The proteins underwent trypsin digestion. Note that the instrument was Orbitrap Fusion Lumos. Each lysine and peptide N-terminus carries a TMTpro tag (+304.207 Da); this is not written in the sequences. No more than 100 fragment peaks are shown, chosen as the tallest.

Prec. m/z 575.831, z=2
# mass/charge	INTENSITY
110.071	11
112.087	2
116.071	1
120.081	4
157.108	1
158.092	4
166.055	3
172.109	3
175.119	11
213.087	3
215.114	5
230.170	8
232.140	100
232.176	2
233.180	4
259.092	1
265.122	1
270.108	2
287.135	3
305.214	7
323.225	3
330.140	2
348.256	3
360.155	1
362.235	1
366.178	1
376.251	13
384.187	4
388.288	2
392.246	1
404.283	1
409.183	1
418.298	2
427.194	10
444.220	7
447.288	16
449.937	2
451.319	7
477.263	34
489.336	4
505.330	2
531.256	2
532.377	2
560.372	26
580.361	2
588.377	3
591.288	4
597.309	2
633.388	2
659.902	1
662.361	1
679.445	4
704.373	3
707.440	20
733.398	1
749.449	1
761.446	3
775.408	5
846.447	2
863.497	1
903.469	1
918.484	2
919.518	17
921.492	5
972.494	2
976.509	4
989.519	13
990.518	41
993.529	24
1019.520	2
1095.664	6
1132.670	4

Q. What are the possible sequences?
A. AALFPDGR
Estimated confidence: 99%

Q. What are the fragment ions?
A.
112.087 → imm. R-NH3
120.081 → imm. F
157.108 → y1-H2O
158.092 → y1-NH3
175.119 → y1
213.087 → PD internal
215.114 → y2-NH3
232.140 → y2
270.108 → PDG internal
305.214 → intact tag
330.140 → y3-NH3
348.256 → a1
360.155 → FPD internal
376.251 → b1
427.194 → y4-NH3
444.220 → y4
447.288 → b2
532.377 → a3
560.372 → b3
591.288 → y5
679.445 → a4
704.373 → y6
707.440 → b4
775.408 → y7
919.518 → b6

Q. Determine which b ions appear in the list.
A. b1, b2, b3, b4 and b6.

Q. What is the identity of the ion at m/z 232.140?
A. m/z 232.140 = y2; the last 2 residues (GR), charge 1+.